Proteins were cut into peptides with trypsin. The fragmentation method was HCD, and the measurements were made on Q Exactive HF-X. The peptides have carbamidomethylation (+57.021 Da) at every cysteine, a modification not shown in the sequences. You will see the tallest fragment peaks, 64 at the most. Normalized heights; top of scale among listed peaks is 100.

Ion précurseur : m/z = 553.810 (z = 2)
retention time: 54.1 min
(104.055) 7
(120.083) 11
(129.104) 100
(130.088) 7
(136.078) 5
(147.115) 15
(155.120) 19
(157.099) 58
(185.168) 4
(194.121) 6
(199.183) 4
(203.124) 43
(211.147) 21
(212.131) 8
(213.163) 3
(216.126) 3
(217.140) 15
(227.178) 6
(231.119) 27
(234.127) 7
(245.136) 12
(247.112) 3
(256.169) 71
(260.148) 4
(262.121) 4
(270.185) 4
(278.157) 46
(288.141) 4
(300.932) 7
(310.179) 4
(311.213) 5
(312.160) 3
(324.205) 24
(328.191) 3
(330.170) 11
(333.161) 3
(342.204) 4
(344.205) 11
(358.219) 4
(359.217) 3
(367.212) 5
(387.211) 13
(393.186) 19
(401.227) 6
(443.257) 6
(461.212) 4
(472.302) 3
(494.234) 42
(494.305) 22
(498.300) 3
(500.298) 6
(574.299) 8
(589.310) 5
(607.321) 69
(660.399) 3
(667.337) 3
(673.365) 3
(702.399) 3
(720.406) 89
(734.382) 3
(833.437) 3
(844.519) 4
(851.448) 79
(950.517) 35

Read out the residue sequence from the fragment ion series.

Neutral precursor mass: 1105.605 Da, from m/z 553.810 at charge 2+.

From the C-terminus, the y series, with water plus one proton (19.018) as its origin:
y1 147.115: +128.097 = K
y2 278.157: +131.042 = M
y3 393.186: +115.029 = D
y4 494.234: +101.048 = T
y5 607.321: +113.087 = L/I
y6 720.406: +113.085 = L/I
y7 851.448: +131.042 = M
y8 950.517: +99.069 = V
Whole peptide (MH+) minus the last y ion: 156.10 = a mass that would fit R, or G + V

The b-ion series, read from the N-terminus, with a start of 1.007 (one proton):
b ion 157.099: +156.092 = a mass that would fit R, or G + V
b ion 256.169: +99.070 = V
b ion 387.211: +131.042 = M
b ion 500.298: +113.087 = L/I

Combined: [156.092 Da]VMLLTDMK. These steps give only the mass of each gap. Leu and Ile weigh the same, so both are written L.

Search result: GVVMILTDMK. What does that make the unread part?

Gap 156.092 -> GV (156.090)
Calculated mass 1105.588 Da; observed 1105.605 Da.

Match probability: 0.99
Fragment ions:
* 129.104 = a2
* 720.406 = y6
* 851.448 = y7
* 256.169 = b3
* 607.321 = y5
* 157.099 = b2
* 278.157 = y2
* 203.124 = internal VM-CO
* 494.234 = y4
* 950.517 = y8
* 231.119 = internal VM
* 393.186 = y3
* 147.115 = y1
* 217.140 = internal MI-CO
* 387.211 = b4
* 245.136 = internal MI
* 344.205 = internal VMI
* 330.170 = internal LTD
* 130.088 = y1-NH3
* 104.055 = imm. M
* 227.178 = internal IL
* 443.257 = internal ILTD
* 500.298 = b5
* 589.310 = y5-H2O
* 199.183 = internal IL-CO
* 461.212 = internal LTDM
* 358.219 = internal MIL
* 260.148 = y2-H2O
* 312.160 = internal LTD-H2O
* 359.217 = a4
* 702.399 = y6-H2O
* 472.302 = a5
* 833.437 = y7-H2O